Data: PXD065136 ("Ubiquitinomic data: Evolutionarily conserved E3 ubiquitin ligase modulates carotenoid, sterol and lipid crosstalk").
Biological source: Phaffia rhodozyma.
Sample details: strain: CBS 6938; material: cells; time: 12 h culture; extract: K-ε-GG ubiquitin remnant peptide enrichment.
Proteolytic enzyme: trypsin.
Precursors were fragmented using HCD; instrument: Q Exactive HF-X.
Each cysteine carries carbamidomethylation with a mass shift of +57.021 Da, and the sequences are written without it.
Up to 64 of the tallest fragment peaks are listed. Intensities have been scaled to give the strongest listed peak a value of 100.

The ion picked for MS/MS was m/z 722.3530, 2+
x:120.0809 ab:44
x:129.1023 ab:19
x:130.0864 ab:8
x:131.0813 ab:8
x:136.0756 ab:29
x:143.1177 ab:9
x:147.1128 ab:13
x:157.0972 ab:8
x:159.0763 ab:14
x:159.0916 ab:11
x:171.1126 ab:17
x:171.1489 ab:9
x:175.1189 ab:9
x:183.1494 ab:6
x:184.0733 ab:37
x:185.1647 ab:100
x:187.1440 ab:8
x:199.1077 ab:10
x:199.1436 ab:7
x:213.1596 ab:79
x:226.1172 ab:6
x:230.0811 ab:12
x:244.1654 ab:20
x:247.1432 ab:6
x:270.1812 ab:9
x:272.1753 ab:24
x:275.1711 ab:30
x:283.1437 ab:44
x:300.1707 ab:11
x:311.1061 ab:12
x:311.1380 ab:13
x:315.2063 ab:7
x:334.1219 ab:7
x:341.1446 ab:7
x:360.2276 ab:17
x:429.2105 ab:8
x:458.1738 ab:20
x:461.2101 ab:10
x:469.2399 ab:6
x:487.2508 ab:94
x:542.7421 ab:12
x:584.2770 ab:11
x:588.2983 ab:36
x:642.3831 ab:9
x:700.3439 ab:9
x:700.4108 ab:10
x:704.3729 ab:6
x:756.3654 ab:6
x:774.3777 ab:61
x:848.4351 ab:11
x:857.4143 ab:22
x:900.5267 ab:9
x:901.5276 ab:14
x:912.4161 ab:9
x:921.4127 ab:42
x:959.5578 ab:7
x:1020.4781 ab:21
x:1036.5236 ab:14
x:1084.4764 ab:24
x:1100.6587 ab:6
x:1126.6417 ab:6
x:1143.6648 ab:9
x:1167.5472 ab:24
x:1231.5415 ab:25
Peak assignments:
m/z 147.11: y1 +K
m/z 275.17: y3 +GA
m/z 487.25: y5 +PD
m/z 588.30: y6 +T
m/z 774.38: y7 +W
m/z 921.41: y8 +M[+15.9949]
m/z 461.21: y8 2+
m/z 1084.48: y9 +Y
m/z 542.74: y9 2+
m/z 1231.54: y10 +F
m/z 213.16: b2 +LV
m/z 360.23: b3 +F
m/z 129.10: y1-H2O
m/z 130.09: y1-NH3
m/z 469.24: y5-H2O
m/z 756.37: y7-H2O
m/z 857.41: y8-CH4SO
m/z 429.21: y8-CH4SO 2+
m/z 1020.48: y9-CH4SO
m/z 1167.55: y10-CH4SO
m/z 185.16: a2
m/z 171.11: internal TP-CO
m/z 199.11: internal TP
m/z 247.14: internal VF
m/z 283.14: internal FY-CO
m/z 311.11: internal YM[+15.9949]
m/z 311.14: internal FY
m/z 334.12: internal M[+15.9949]W
m/z 341.14: internal PDGA
m/z 458.17: internal FYM[+15.9949]
m/z 120.08: immonium F
m/z 136.08: immonium Y
m/z 159.09: immonium W
Candidate peptides:
1. LVFYM[+15.9949]WTPDGAK [firm]
Modified residues: oxidation on M5
Elemental formula: C69H98N14O18S
Error: +0.7 ppm
Share of listed intensity explained: 73%
From protein: Cofilin (A0A0F7SWB3)
Residues: 80-91
Organism: Phaffia rhodozyma
Precursor neutral mass: 1442.691 Da
Residues whose order the peaks leave open: L1-V2, P8-D9, G10-A11